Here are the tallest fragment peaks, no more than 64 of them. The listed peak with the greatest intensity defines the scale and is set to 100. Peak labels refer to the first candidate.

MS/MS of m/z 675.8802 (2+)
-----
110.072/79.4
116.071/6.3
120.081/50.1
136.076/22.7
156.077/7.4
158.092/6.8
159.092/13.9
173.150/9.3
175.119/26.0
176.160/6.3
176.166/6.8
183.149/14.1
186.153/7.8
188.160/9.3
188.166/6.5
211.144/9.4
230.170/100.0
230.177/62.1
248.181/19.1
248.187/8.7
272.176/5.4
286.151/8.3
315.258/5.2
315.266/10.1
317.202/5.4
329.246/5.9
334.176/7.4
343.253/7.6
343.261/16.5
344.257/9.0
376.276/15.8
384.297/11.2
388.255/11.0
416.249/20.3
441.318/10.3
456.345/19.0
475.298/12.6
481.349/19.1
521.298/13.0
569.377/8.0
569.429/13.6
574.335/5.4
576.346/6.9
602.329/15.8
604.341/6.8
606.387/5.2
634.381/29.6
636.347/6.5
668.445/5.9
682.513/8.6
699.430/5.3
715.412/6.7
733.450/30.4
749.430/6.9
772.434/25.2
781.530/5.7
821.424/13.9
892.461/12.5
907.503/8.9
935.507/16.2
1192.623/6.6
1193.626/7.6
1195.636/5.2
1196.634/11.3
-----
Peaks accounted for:
ion	m/z
cleaved tag	230.170
y1	175.119
b4	772.434
Y immonium	136.076
b1	416.249
b5	935.507
b2	602.329
W immonium	159.092
a1	388.255
a5	907.503
y2-NH3	286.151
y6	749.430
y1-NH3	158.092
b3	715.412
y5	636.347
a2	574.335
Match: [TMT6plex]-WWIGYLQR (99%)
Modified residues: a TMT 6/10/11-plex tag on the N-terminus | Calculated mass: 1349.7447 Da | Intensity explained: 31% | Cleavages seen: 6 of 7 | Protein: Inactive ubiquitin thioesterase OTULINL (OTULINL, Q9NUU6) | Residues: 75-82 | Taxon: Homo sapiens | Measured neutral mass: 1349.746 Da

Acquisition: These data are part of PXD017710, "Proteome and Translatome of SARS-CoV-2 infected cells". Origin (species): Homo sapiens. Sample details: run type: fraction series; material: cells; fraction: 8. Digestion: trypsin. Instrument used: Q Exactive HF. Fragmentation used: HCD.